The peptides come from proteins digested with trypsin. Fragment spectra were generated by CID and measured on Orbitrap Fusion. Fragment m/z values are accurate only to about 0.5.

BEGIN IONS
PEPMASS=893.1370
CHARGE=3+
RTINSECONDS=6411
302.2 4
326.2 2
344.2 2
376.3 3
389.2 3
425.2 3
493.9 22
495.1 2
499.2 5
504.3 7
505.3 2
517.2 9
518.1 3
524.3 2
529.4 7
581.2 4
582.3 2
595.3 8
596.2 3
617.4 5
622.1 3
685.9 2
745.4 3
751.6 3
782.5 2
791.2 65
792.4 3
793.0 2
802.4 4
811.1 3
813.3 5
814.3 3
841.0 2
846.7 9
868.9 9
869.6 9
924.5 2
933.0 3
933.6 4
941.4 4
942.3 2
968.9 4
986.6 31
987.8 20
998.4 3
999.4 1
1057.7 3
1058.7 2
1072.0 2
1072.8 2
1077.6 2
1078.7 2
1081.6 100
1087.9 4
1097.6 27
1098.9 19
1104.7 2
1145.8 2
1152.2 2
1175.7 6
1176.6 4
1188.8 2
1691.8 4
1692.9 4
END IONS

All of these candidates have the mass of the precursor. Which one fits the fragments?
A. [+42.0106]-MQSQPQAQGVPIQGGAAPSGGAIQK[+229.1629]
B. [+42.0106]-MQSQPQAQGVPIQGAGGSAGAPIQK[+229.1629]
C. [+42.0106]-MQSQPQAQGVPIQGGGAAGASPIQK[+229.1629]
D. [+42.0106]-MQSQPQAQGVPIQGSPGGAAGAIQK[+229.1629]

A, sequence [+42.0106]-MQSQPQAQGVPIQGGAAPSGGAIQK[+229.1629]. Matched b and y ions stand at 25 for A, 20 for B, 19 for C and 20 for D.

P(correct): 99%
Fragment annotation: 376.3 y(1), 504.3 y(2), 617.4 y(3), 745.4 y(5), 986.6 y(8), 493.9 y(8)^2+, 1057.7 y(9), 529.4 y(9)^2+, 622.1 y(12)^2+, 685.9 y(13)^2+, 791.2 y(15)^2+, 868.9 y(17)^2+, 933.0 y(18)^2+, 1081.6 y(21)^2+, 302.2 b(2), 389.2 b(3), 517.2 b(4), 813.3 b(7), 941.4 b(8), 998.4 b(9), 1097.6 b(10), 811.1 b(16)^2+, 1691.8 b(17), 846.7 b(17)^2+, 499.2 b(4)-H2O, 505.3 y(2) 13C, 518.1 b(4) 13C, 814.3 b(7) 13C, 942.3 b(8) 13C, 987.8 y(8) 13C, 999.4 b(9) 13C, 1058.7 y(9) 13C, 1692.9 b(17) 13C